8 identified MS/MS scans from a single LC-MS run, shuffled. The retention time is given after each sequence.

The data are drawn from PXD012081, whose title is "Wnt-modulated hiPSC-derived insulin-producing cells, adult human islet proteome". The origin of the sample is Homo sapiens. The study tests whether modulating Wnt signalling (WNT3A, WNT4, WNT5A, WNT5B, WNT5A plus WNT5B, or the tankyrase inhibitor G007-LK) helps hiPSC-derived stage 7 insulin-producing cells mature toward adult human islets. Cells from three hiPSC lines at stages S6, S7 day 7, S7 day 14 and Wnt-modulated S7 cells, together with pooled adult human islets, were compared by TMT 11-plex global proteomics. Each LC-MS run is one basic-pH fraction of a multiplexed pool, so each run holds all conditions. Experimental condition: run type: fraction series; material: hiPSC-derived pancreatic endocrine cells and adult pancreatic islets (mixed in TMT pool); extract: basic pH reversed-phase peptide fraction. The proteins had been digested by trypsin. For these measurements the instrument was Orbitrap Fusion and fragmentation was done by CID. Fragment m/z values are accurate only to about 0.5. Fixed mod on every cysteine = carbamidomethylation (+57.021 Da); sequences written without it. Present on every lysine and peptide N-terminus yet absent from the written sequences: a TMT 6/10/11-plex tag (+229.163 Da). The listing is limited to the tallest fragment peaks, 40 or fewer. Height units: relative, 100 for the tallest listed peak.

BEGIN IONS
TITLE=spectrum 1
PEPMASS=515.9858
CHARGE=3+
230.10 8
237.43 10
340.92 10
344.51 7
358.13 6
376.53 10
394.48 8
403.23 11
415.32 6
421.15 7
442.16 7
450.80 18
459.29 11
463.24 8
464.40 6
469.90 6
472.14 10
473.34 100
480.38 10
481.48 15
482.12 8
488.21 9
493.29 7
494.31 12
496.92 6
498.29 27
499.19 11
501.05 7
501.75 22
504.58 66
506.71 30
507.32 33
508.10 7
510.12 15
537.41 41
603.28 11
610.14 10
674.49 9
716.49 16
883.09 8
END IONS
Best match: LIFIDNQPK, fairly confident, 95%
Peak assignments:
* 376.53 = y1
* 473.34 = y2
* 237.43 = y2^2+
* 472.14 = y6^2+
* 603.28 = b3
* 716.49 = b4
* 537.41 = b7^2+
* 463.24 = y6-H2O^2+
* 510.12 = p-H2O^3+
Recorded at 126.9 min

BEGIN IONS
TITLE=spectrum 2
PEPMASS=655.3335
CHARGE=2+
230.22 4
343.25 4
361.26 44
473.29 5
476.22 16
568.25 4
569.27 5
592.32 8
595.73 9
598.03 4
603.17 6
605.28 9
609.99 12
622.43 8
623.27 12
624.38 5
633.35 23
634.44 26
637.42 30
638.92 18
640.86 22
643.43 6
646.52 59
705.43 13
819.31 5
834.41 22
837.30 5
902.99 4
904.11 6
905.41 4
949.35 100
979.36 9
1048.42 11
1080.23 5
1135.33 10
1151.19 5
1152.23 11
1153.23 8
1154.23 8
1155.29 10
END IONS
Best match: TCTIEDVSR, confident, 99%
Peak assignments:
* 361.26 = y3
* 476.22 = y4
* 605.28 = y5
* 819.31 = y7
* 979.36 = y8
* 592.32 = b3
* 705.43 = b4
* 834.41 = b5
* 949.35 = b6
* 1048.42 = b7
* 1135.33 = b8
* 343.25 = y3-H2O
* 473.29 = b2-H2O
* 646.52 = p-H2O^2+
Recorded at 30.7 min

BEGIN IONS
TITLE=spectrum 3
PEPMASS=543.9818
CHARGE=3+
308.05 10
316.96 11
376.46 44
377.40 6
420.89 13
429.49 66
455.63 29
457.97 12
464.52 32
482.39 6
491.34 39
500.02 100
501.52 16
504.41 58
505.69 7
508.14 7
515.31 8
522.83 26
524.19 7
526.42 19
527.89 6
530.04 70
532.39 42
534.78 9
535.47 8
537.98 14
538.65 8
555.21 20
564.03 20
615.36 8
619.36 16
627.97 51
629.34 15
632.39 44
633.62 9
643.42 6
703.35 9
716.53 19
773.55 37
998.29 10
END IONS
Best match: ATLNSGPGAQQK, confident, 99%
Peak assignments:
* 376.46 = y1
* 504.41 = y2
* 632.39 = y3
* 316.96 = y3^2+
* 703.35 = y4
* 429.49 = y6^2+
* 457.97 = y7^2+
* 501.52 = y8^2+
* 515.31 = b3
* 629.34 = b4
* 716.53 = b5
* 773.55 = b6
* 464.52 = b8^2+
* 500.02 = b9^2+
* 564.03 = b10^2+
* 627.97 = b11^2+
* 455.63 = b8-H2O^2+
* 377.40 = y1 M+1
Recorded at 31.5 min

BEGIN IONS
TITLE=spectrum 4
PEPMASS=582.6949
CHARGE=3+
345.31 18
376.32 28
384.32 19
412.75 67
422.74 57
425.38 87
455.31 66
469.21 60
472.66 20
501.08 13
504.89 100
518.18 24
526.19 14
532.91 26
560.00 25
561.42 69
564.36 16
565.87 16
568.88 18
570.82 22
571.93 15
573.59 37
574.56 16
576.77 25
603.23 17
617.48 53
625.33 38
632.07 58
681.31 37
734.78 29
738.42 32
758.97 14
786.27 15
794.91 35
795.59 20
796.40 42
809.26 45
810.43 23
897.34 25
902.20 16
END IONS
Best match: FKDSVINVPLR, confident, 99%
Peak assignments:
* 897.34 = y8
* 425.38 = b3^2+
* 518.18 = b5^2+
* 632.07 = b7^2+
* 681.31 = b8^2+
* 786.27 = b10^2+
* 565.87 = b6-H2O^2+
* 576.77 = p-H2O^3+
Recorded at 116.5 min

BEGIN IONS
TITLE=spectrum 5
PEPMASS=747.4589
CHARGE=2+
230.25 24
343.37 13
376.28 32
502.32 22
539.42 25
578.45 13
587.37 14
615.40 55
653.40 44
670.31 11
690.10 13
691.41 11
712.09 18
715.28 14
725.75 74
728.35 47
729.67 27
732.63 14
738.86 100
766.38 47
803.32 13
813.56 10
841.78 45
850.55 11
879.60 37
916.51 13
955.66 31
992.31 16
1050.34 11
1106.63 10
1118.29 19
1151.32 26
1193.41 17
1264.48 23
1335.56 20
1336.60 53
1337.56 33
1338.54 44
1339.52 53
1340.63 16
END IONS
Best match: ASNLLLNYK, confident, 99%
Peak assignments:
* 376.28 = y1
* 539.42 = y2
* 653.40 = y3
* 766.38 = y4
* 879.60 = y5
* 1106.63 = y7
* 502.32 = b3
* 615.40 = b4
* 728.35 = b5
* 841.78 = b6
* 955.66 = b7
* 587.37 = a4
* 813.56 = a6
* 738.86 = p-H2O^2+
Recorded at 104.4 min

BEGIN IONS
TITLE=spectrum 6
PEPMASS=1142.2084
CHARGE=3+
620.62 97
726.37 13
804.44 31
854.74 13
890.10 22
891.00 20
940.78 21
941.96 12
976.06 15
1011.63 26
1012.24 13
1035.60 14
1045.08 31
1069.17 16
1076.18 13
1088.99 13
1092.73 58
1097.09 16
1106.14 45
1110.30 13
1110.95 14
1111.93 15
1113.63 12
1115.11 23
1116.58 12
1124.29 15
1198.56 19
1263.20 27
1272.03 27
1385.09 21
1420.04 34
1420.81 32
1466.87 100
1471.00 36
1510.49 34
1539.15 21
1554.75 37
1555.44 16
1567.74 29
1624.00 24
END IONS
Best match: SPATPQAKPDGVTATAADEEEDEYSGGLC, confident, 99%
Peak assignments:
* 1272.03 = y22^2+
* 1420.04 = y25^2+
* 1471.00 = y26^2+
* 1554.75 = y28^2+
* 620.62 = b8^2+
* 726.37 = b10^2+
* 804.44 = b12^2+
* 1012.24 = b17^2+
* 1198.56 = b20^2+
* 1385.09 = b23^2+
* 1466.87 = b24^2+
* 1510.49 = b25^2+
* 1539.15 = b26^2+
* 1567.74 = b27^2+
* 1624.00 = b28^2+
* 1263.20 = b21^2+ or y22-H2O^2+
Recorded at 90.7 min

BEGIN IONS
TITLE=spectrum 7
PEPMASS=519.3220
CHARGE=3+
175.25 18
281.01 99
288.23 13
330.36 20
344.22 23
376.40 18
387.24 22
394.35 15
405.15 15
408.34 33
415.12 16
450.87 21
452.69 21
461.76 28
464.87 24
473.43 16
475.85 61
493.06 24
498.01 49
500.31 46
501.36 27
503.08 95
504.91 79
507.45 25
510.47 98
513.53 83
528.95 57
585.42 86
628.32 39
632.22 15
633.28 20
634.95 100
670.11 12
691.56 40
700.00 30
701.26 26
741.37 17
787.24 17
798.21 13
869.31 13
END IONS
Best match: RATEQLQIVLR, confident, 98%
Peak assignments:
* 175.25 = y1
* 288.23 = y2
* 387.24 = y3
* 500.31 = y4
* 628.32 = y5
* 741.37 = y6
* 344.22 = b4^2+
* 408.34 = b5^2+
* 464.87 = b6^2+
* 528.95 = b7^2+
* 585.42 = b8^2+
* 634.95 = b9^2+
* 691.56 = b10^2+
* 513.53 = p-H2O^3+
Recorded at 63.4 min

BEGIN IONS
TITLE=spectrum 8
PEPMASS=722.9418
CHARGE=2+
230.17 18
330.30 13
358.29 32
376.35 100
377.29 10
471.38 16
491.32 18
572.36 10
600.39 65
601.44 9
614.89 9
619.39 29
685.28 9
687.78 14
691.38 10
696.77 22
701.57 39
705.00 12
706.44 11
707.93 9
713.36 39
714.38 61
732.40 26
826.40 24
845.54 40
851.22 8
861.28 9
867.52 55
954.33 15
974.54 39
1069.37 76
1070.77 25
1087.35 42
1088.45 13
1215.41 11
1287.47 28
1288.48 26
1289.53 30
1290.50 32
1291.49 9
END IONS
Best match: QLEILQDK, confident, 99%
Peak assignments:
* 376.35 = y1
* 491.32 = y2
* 619.39 = y3
* 732.40 = y4
* 845.54 = y5
* 974.54 = y6
* 1087.35 = y7
* 358.29 = b1
* 471.38 = b2
* 600.39 = b3
* 713.36 = b4
* 826.40 = b5
* 954.33 = b6
* 1069.37 = b7
* 1070.77 = y7-NH3
* 330.30 = a1
* 572.36 = a3
* 377.29 = y1 M+1
* 601.44 = b3 M+1
* 1088.45 = y7 M+1
Recorded at 94.1 min